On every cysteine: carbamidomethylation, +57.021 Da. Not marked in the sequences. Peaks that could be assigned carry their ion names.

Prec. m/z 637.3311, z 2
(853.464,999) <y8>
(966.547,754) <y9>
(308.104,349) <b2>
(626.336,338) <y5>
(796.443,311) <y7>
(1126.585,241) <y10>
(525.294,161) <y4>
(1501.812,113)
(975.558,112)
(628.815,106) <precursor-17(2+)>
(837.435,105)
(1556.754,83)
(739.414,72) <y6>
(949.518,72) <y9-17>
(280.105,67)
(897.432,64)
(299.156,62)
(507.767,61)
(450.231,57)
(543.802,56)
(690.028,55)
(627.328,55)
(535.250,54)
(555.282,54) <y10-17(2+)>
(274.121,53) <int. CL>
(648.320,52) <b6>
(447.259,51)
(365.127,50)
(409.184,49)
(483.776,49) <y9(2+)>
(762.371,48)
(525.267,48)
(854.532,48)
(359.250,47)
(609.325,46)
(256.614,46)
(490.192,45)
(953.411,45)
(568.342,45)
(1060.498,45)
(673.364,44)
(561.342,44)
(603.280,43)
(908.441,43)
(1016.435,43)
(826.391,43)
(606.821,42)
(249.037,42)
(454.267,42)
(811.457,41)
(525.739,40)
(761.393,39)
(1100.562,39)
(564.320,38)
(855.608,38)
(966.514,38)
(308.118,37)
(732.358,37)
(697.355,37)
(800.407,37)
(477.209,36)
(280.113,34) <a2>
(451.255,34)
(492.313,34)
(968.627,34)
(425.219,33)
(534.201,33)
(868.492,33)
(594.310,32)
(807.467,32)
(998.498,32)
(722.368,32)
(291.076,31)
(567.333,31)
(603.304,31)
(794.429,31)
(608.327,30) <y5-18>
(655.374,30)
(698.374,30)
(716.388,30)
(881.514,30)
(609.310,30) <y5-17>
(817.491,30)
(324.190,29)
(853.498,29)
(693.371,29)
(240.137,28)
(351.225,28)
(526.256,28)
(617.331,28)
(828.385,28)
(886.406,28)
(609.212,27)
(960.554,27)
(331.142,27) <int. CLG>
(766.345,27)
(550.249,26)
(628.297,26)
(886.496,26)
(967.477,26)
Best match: FCLGGLTNVHR
How sure: almost certain, 99%
Next best: none in contention
Modifications: only the fixed ones; Molecular formula: C55H88N18O15S; Monoisotopic mass: 1272.6397 Da; Error: +6.2 ppm; Intensity explained: 52%; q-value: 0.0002; Order not shown by the fragments: N8-R11

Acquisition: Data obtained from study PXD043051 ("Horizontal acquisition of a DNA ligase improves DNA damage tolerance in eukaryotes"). Organism(s): Adineta vaga. Sample details: material: whole animal soluble protein extract. Peptides were produced with trypsin as the protease. Tandem mass spectra were obtained on timsTOF Pro.